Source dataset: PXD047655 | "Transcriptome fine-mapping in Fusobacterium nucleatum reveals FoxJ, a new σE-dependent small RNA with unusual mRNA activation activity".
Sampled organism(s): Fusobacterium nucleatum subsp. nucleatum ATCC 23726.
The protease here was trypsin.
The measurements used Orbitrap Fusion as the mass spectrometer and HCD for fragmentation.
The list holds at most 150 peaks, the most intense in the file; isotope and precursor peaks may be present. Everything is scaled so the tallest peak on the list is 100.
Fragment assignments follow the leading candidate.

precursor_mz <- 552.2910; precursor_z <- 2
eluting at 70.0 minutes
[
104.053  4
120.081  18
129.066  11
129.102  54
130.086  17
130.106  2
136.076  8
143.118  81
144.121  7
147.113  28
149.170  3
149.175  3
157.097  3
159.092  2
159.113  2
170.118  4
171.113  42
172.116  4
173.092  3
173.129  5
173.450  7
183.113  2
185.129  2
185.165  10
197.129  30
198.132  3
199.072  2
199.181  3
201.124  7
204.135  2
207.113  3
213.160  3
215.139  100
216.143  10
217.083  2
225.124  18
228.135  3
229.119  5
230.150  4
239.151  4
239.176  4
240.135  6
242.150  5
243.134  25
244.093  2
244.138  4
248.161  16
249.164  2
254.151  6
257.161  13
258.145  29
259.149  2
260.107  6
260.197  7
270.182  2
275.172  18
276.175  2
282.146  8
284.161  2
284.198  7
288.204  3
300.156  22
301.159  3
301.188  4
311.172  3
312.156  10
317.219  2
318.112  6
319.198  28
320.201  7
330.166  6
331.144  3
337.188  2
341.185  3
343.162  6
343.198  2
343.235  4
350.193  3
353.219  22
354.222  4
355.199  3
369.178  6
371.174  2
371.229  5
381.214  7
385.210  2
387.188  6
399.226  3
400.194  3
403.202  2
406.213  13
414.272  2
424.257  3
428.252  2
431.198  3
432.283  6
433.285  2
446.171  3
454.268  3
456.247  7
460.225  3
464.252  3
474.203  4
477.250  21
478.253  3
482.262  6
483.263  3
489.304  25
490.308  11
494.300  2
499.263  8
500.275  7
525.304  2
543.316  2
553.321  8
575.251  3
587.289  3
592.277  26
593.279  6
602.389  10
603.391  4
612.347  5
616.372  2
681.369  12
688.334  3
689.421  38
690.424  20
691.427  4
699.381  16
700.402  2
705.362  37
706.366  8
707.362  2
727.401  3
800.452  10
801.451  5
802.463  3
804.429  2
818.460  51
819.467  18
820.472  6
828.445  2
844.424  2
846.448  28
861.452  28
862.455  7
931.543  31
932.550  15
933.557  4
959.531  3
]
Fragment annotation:
215.14: a_2
129.10: y_1-18
705.36: y_6
258.15: y_2-17
147.11: y_1
861.45: y_8
592.28: y_5
243.13: b_2
300.16: b_3
477.25: y_4
225.12: b_2-18
275.17: y_2
130.09: y_1-17
257.16: y_2-18
406.21: y_3
216.14: a_2 13C
282.15: b_3-18
706.37: y_6 13C
862.46: y_8 13C
381.21: b_4-18
318.11: int. DAM
593.28: y_5 13C
371.23: a_4
104.05: Imm-M
244.14: b_2 13C
478.25: y_4 13C
575.25: y_5-17
301.16: b_3 13C
688.33: y_6-17
431.20: int. IDAM
331.14: int. AMQ
399.23: b_4
446.17: int. DAMQ
460.23: y_4-17
130.11: y_1-18 13C
385.21: int. GVID
804.43: y_7
494.30: b_5-18
270.18: int. IGV
844.42: y_8-17
276.18: y_2 13C
259.15: y_2-17 13C
What it could be:
1) EIGVIDAMQK [99%]
Molecular formula: C47H82N12O16S | Calculated mass: 1102.5692 Da | Intensity explained: 39% | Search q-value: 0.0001 | Protein match: 3-oxoacyl-(Acyl carrier protein) synthase III (fabH2, D5RCS7) | Taxon: Fusobacterium nucleatum
Another precursor seems to contribute: AVIESIGIATK, 2+, precursor 551.33. Ions: b_2 171.11, y_2 248.16, b_3 284.20, y_3 319.20, y_4 432.28, y_5 489.30, b_5 500.28, y_6 602.39, y_7 689.42, y_8 818.46, y_9 931.54